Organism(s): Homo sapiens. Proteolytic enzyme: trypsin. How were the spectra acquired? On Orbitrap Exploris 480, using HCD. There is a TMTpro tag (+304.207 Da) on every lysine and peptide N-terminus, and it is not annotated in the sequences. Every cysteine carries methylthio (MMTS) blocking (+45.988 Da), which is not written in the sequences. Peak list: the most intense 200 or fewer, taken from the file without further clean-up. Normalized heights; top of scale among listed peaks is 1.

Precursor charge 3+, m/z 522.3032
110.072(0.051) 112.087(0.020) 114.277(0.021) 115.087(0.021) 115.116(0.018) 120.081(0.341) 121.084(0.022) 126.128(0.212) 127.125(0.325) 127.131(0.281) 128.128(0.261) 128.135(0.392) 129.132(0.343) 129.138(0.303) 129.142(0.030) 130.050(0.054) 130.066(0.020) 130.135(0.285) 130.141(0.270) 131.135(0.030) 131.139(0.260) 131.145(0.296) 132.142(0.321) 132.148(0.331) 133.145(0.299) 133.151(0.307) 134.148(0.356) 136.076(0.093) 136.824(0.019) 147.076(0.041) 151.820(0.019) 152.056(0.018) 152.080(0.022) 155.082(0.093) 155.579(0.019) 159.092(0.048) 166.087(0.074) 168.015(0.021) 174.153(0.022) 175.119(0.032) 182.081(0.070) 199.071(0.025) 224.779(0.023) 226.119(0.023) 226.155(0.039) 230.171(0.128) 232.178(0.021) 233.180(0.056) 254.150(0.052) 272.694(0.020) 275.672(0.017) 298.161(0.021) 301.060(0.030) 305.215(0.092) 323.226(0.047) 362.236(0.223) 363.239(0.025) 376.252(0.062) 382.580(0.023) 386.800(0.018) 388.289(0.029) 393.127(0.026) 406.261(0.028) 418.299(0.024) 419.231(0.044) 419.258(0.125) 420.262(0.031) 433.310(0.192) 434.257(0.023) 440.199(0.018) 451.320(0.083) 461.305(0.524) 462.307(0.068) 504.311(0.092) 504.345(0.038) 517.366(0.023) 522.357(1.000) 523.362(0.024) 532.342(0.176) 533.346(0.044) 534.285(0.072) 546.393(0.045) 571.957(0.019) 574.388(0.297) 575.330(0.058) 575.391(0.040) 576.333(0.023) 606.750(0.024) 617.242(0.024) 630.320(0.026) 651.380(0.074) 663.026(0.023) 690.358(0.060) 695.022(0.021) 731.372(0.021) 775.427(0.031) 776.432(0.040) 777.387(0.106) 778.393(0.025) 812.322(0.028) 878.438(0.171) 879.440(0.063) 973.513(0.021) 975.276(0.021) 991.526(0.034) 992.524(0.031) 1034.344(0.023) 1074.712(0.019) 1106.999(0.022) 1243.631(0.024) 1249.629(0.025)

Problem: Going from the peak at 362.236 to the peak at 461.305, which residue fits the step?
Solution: Gap 99.069: valine (V), residue mass 99.068.

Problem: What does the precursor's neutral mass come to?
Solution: Take the m/z, subtract 1.00728, multiply what remains by 3, and you get 1563.888 Da.

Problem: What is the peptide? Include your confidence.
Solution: GVILTSDRPGVF
Estimated confidence: confident, 99%

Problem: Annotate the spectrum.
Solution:
461.305  b2
128.135  reporter ion
134.148  reporter ion
129.132  reporter ion
120.081  F immonium
132.148  reporter ion
127.125  reporter ion
132.142  reporter ion
133.151  reporter ion
129.138  reporter ion
133.145  reporter ion
574.388  b3
131.145  reporter ion
130.135  reporter ion
127.131  reporter ion
130.141  reporter ion
128.128  reporter ion
131.139  reporter ion
362.236  b1
126.128  reporter ion
433.310  a2
878.438  y8
777.387  y7
155.082  int PG
305.215  cleaved tag
166.087  y1
462.307  b2 M+1
879.440  y8 M+1
690.358  y6
575.330  y5
254.150  int PGV
546.393  a3
419.231  y4
575.391  b3 M+1
991.526  y9
992.524  y9 M+1
129.142  reporter ion
131.135  reporter ion
778.393  y7 M+1
363.239  b1 M+1
576.333  y5 M+1
121.084  F immonium M+1
973.513  y9-H2O
112.087  R-NH3 immonium